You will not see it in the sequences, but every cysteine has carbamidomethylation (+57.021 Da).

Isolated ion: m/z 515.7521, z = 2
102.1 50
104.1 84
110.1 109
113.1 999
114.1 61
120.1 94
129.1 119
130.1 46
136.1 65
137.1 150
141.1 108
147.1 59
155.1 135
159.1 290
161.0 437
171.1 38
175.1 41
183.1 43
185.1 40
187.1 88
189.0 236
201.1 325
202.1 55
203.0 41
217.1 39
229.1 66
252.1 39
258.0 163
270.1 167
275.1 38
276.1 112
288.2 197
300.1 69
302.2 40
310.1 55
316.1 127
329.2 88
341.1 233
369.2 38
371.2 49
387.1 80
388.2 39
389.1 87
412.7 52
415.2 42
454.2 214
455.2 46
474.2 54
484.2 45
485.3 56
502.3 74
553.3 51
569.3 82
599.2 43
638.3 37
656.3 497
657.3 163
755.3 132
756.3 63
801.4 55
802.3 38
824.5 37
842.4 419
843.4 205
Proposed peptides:
#1 GMSVSDLADK(+8) (very high)
Mass error: +0.4 ppm
Matched intensity: 48%
Bond coverage: 8 of 9
Stretches of unproven order: G1-M2
Annotation: [(155.1, "y1"), (270.1, "y2"), (341.1, "y3"), (454.2, "y4"), (569.3, "y5"), (656.3, "y6"), (329.2, "y6^2"), (755.3, "y7"), (842.4, "y8"), (189.0, "b2"), (276.1, "b3"), (137.1, "y1-H2O"), (252.1, "y2-H2O"), (638.3, "y6-H2O"), (824.5, "y8-H2O"), (171.1, "b2-H2O"), (258.0, "b3-H2O"), (161.0, "a2"), (104.1, "immonium M"), (455.2, "y4 M+1"), (657.3, "y6 M+1"), (756.3, "y7 M+1"), (843.4, "y8 M+1")]

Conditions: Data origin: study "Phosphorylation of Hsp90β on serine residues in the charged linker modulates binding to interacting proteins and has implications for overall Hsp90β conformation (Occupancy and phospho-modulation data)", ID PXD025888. The sample was prepared from Homo sapiens. Instrument | Orbitrap Fusion. The fragment scans are low resolution (about ±0.5 m/z).